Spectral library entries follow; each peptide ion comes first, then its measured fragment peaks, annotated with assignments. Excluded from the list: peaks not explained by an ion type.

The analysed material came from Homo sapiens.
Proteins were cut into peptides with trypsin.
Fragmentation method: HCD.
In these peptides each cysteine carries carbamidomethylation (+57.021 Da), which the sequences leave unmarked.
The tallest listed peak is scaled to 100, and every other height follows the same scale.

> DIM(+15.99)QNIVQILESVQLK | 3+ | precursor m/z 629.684
[101.071, 36] Imm-Q
[129.102, 8] y1-H2O
[130.086, 10] y1-NH3
[147.113, 14] y1
[199.181, 10] IL-CO internal
[201.123, 40] a2
[214.155, 11] QI-CO internal
[215.139, 10] LE-CO internal
[227.175, 4] IL internal
[228.134, 35] NI internal
[229.118, 15] b2
[242.150, 4] QI internal
[243.134, 12] LE internal
[260.197, 15] y2
[276.102, 11] M(+15.99)Q internal
[315.165, 4] SVQ internal
[356.193, 9] QNI internal
[370.244, 7] y3-H2O
[371.229, 12] y3-NH3
[376.154, 17] b3
[388.256, 21] y3
[390.144, 11] M(+15.99)QN internal
[487.324, 17] y4
[503.228, 13] IM(+15.99)QN internal
[574.356, 66] y5
[601.229, 12] b5-NH3
[618.256, 51] b5
[667.342, 8] b6-CH4SO
[685.389, 11] y6-H2O
[703.344, 6] a6
[703.399, 100] y6
[714.311, 14] b6-NH3
[731.339, 97] b6
[813.381, 13] b7-NH3
[816.483, 95] y7
[830.407, 18] b7
[929.567, 54] y8
[958.466, 21] b8
[1039.613, 4] y9-H2O
[1040.596, 19] y9-NH3
[1057.627, 35] y9
[1071.550, 8] b9
[1156.692, 4] y10
Est. probability: 0.99

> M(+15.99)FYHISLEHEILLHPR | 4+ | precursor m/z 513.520
[110.072, 84] Imm-H
[120.081, 33] Imm-F
[136.076, 30] Imm-Y
[175.119, 34] y1
[199.181, 33] IL-CO internal
[227.176, 8] IL internal
[251.151, 9] HI internal
[261.662, 7] y4^2
[267.115, 29] a2
[272.172, 100] y2
[273.134, 6] YH-CO internal
[295.111, 6] b2
[301.130, 10] YH internal
[409.229, 56] y3
[497.520, 36] precursor-CH4SO^4
[497.773, 36] precursor-CH4SO^4+i
[507.795, 30] y8^2
[522.317, 37] y4
[531.238, 14] b4-CH4SO
[635.404, 50] y5
[652.287, 8] b10^2
[672.379, 39] y11^2
[708.836, 9] b11^2
[748.484, 28] y6
[877.523, 35] y7
Est. probability: 0.99

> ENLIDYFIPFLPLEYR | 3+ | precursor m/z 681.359
[120.081, 23] Imm-F
[136.076, 6] Imm-Y
[158.092, 1] y1-NH3
[175.119, 5] y1
[183.149, 6] IP-CO internal
[211.144, 4] IP internal
[217.133, 41] PF-CO internal
[226.082, 6] b2-H2O
[228.133, 1] NL internal
[244.093, 5] b2
[245.128, 47] PF internal
[251.103, 4] DY-CO internal
[279.097, 6] DY internal
[283.144, 3] YF-CO internal
[311.138, 1] YF internal
[321.157, 2] y2-NH3
[338.182, 27] y2
[340.187, 5] PLE internal
[342.201, 1] LID internal
[357.177, 6] b3
[358.213, 11] FIP internal
[392.180, 1] IDY internal
[395.727, 1] y6^2
[426.165, 6] DYF internal
[452.253, 5] b4-H2O
[467.225, 7] y3
[503.250, 1] PLEY internal
[517.785, 4] y8^2
[539.253, 3] IDYF internal
[567.276, 5] b5-H2O
[568.267, 3] b5-NH3
[580.309, 6] y4
[659.349, 1] y5-H2O
[660.340, 6] y5-NH3
[677.361, 100] y5
[730.338, 3] b6-H2O
[731.331, 3] b6-NH3
[748.354, 3] b6
[773.422, 1] y6-NH3
[790.446, 23] y6
[877.408, 1] b7-H2O
[878.393, 5] b7-NH3
[895.420, 8] b7
[937.516, 12] y7
[1034.566, 31] y8
Est. probability: 0.99

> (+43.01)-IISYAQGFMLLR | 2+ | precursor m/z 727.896
[101.071, 5] Imm-Q
[120.081, 23] Imm-F
[129.102, 64] a1
[136.076, 24] Imm-Y
[157.097, 90] b1
[173.128, 10] IS-CO internal
[175.119, 32] y1
[199.180, 17] LL-CO internal
[200.103, 5] AQ internal
[201.123, 10] IS internal
[223.107, 13] SY-CO internal
[227.175, 11] LL internal
[235.107, 3] YA internal
[242.186, 5] a2
[251.102, 14] SY internal
[270.181, 62] b2
[288.203, 20] y2
[322.139, 8] SYA internal
[329.219, 3] a3
[339.202, 92] b3-H2O
[346.175, 8] ISY-H2O internal
[357.213, 26] b3
[364.186, 4] ISY internal
[401.287, 14] y3
[435.224, 6] ISYA internal
[502.265, 31] b4-H2O
[520.277, 7] b4
[532.327, 19] y4
[591.312, 6] b5
[679.395, 12] y5
[736.416, 67] y6
[776.393, 8] b7
[847.448, 7] y7-NH3
[864.475, 61] y7
[918.486, 4] y8-NH3
[935.512, 100] y8
[1098.575, 40] y9
[1167.590, 5] b10
[1168.593, 5] b10+i
[1185.607, 86] y10
[1298.693, 19] y11
Est. probability: 0.99

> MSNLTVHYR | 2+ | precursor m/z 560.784
[104.053, 34] Imm-M
[110.072, 20] Imm-H
[136.076, 2] Imm-Y
[175.119, 22] y1
[191.085, 17] a2
[200.140, 10] NL-CO internal
[202.082, 9] SN internal
[219.080, 16] b2
[228.134, 4] NL internal
[315.112, 11] b3-H2O
[315.165, 5] SNL internal
[329.182, 2] NLT internal
[333.123, 29] b3
[338.183, 21] y2
[394.724, 8] y6^2
[418.212, 9] a4
[443.232, 5] y7-NH3^2
[446.206, 5] b4
[451.746, 10] y7^2
[458.215, 2] y3-NH3
[475.242, 35] y3
[486.258, 7] y8-H2O^2
[486.753, 8] y8-NH3^2
[495.263, 24] y8^2
[529.242, 4] b5-H2O
[547.255, 2] b5
[551.777, 9] precursor-H2O^2
[552.270, 10] precursor-NH3^2
[574.310, 38] y4
[628.312, 2] b6-H2O
[675.358, 100] y5
[783.380, 4] b7
[788.442, 33] y6
[885.458, 4] y7-NH3
[902.485, 35] y7
[971.503, 2] y8-H2O
[972.491, 7] y8-NH3
[989.517, 34] y8
Est. probability: 0.99